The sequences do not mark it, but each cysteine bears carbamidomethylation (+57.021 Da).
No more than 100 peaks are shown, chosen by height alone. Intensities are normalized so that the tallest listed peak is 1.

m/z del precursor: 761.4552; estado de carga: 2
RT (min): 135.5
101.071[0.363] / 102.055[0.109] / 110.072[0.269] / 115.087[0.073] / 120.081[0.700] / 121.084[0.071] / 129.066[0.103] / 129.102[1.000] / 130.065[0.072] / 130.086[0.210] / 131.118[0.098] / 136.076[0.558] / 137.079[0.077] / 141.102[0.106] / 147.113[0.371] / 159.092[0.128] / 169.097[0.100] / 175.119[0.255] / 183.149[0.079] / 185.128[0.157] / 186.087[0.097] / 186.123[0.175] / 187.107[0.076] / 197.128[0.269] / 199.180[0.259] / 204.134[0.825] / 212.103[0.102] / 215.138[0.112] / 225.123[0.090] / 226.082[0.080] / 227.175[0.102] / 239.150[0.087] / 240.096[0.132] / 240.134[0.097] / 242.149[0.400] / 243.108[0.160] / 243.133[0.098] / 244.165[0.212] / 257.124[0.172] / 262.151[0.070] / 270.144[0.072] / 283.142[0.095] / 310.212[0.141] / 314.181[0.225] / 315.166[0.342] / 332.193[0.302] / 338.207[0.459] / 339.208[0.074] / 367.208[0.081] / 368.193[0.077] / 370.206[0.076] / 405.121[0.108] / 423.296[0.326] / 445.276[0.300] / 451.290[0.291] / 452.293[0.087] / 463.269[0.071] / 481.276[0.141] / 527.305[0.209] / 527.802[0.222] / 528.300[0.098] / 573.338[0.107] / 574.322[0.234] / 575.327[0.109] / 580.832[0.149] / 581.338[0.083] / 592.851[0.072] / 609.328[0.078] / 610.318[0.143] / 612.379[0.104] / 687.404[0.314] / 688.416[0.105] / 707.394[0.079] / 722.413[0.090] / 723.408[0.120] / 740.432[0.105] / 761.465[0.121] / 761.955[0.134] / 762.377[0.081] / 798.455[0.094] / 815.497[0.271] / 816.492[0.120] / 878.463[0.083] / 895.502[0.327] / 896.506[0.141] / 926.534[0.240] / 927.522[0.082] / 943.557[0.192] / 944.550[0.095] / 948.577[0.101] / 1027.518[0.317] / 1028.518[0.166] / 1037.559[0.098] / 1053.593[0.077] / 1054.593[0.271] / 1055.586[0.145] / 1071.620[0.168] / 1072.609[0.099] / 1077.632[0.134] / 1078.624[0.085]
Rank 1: [Gln->pyro-Glu]-QLLIQQKLELQGK
Est. probability: 99%
Mods: cyclisation to pyroglutamate on the N-terminus
Monoisotopic mass: 1520.8926 Da
Mass error: +2.1 ppm
Share of listed intensity explained: 49%
Bond coverage: 11 of 12
Source protein: Early endosome antigen 1 (EEA1, Q15075)
Residues: 1166-1178
Organism: Homo sapiens
Neutral mass: 1520.896 Da
Order not fixed by the main ion series: Q1-L2
Annotation: y1-H2O = 129.102; y2 = 204.134; b3 = 338.207; y1 = 147.113; imm(Q) = 101.071; y3-NH3 = 315.166; a4 = 423.296; y6 = 687.404; y3 = 332.193; y4 = 445.276; b4 = 451.290; y7 = 815.497; y9-NH3 = 1054.593; a2 = 197.128; y8-NH3 = 926.534; y5 = 574.322; y3-H2O = 314.181; y9-NH3^2+ = 527.802; y1-NH3 = 130.086; y9-H2O^2+ = 527.305; y8 = 943.557; y2-H2O = 186.123; y9 = 1071.620; a3 = 310.212; b9 = 1077.632; imm(E) = 102.055; y5 isotope = 575.327; b8 = 948.577; y9-NH3^2+ isotope = 528.300; b2 = 225.123; b4 isotope = 452.293; y9-H2O = 1053.593; internal-IQQ = 370.206; y2-NH3 = 187.107; b3 isotope = 339.208; y10^2+ = 592.851

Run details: The sample was sourced from Homo sapiens. Sample conditions: strain: ZR-75-1; material: cultured breast cancer cells; health: breast carcinoma cell line; method: label-free LC-MS/MS, Q Exactive. The digestion used trypsin. Fragmentation used: HCD.